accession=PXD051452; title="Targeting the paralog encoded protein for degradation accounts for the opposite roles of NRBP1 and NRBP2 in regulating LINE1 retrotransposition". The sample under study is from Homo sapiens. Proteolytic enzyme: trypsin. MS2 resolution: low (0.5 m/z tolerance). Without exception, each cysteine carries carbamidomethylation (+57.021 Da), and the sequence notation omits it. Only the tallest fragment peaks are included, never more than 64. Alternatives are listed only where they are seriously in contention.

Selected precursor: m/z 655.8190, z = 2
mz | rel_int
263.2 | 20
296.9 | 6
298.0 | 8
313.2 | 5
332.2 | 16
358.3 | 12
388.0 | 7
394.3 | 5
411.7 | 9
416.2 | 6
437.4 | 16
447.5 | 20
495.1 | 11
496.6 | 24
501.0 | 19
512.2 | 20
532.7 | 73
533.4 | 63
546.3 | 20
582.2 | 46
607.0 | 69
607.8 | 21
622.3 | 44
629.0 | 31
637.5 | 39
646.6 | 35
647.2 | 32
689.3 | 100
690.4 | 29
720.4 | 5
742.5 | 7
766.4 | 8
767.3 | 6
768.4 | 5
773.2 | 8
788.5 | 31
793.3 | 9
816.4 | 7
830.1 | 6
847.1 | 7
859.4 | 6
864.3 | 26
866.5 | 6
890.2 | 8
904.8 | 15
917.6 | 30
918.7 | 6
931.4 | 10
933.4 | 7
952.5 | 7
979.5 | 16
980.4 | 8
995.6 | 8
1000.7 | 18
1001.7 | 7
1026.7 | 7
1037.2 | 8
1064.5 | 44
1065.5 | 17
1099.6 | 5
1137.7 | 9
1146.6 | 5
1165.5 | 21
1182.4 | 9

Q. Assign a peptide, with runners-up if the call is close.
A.
- FVM(+15.99)EVE(+14.02)VDGQK [90%]

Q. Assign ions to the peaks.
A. y3 (332.2); b3 (394.3); y4 (447.5); a4 (495.1); y9^2 (532.7); y5 (546.3); y10^2 (582.2); b5 (622.3); precursor-H2O^2 (646.6); y6 (689.3); y6+i (690.4); y7 (788.5); b7 (864.3); y8 (917.6); y8+i (918.7); b8 (979.5); b8+i (980.4); y9 (1064.5); y9+i (1065.5)

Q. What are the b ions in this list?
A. b3, b5, b7 and b8.

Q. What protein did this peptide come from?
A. Spermatid perinuclear RNA-binding protein (STRBP, Q96SI9), residues 541 to 551 (shared; other genes: 1).